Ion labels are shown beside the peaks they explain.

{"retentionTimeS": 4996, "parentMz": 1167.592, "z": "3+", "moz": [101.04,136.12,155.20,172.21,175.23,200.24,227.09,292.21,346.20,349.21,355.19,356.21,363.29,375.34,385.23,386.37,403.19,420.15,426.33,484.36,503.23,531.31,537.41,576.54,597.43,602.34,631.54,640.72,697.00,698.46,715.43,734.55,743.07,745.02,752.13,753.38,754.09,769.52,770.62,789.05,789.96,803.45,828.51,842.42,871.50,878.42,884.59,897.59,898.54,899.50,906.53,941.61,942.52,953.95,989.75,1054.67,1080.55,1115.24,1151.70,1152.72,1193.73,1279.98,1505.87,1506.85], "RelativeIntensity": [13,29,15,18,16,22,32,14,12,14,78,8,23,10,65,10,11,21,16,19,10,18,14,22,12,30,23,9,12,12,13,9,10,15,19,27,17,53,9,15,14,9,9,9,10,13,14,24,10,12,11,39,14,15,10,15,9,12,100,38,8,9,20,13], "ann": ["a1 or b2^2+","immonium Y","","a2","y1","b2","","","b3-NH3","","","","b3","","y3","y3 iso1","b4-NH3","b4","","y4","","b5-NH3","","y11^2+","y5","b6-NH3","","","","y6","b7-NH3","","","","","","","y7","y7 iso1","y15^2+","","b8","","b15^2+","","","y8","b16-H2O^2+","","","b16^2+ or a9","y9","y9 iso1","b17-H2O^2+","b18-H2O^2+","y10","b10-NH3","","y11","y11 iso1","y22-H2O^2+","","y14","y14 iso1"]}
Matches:
  QAYGQALAMYHGQTYQIAPEQPLGDATIVPIR - 0.99
Modifications: none
Calculated mass: 3499.7558 Da
Bonds covered: 17 of 31
Order not shown by the fragments: Q1-A2, Q5-A8, M9-Y15, Q16-I17, P19-Q21, P30-I31

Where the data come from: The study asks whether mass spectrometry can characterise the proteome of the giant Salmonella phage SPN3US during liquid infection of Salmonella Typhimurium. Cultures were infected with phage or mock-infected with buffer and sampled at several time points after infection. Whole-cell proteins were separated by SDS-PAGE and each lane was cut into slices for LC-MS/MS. Sample details: organism: Salmonella enterica serovar Typhimurium; material: cells; medium: M9CA medium with glucose. Proteins were cut into peptides with trypsin. The mass spectrometer used for acquisition was Orbitrap Fusion Lumos. Fragment masses are of low resolution, good to about 0.5 m/z.